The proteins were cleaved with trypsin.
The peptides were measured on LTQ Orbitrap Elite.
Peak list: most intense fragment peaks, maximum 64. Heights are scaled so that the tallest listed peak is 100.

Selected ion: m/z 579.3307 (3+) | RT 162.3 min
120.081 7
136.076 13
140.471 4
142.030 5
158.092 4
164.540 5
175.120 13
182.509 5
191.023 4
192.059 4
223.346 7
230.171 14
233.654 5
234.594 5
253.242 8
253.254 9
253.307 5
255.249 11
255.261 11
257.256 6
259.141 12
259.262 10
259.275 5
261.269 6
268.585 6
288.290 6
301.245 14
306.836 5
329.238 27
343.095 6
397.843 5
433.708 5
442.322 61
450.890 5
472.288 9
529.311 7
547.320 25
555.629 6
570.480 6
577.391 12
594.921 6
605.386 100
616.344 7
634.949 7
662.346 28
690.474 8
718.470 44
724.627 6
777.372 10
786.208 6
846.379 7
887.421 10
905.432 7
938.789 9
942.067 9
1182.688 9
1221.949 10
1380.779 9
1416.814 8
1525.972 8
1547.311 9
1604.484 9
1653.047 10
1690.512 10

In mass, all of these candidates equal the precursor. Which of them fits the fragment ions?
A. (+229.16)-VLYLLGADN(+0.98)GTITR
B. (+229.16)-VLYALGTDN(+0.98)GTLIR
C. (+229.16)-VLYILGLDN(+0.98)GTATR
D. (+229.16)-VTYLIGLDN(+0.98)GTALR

A
Matching b and y ions: 9 for A, 4 for B, 6 for C and 2 for D.

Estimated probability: 99%
Ions assigned:
136.076: Imm-Y
158.092: y1-NH3
175.120: y1
230.171: tag ion
259.141: y2-NH3
301.245: a1
329.238: b1
442.322: b2
472.288: y4-H2O
529.311: y5-H2O
547.320: y5
577.391: a3
605.386: b3
662.346: y6
690.474: a4
718.470: b4
777.372: y7
887.421: y9-H2O
905.432: y9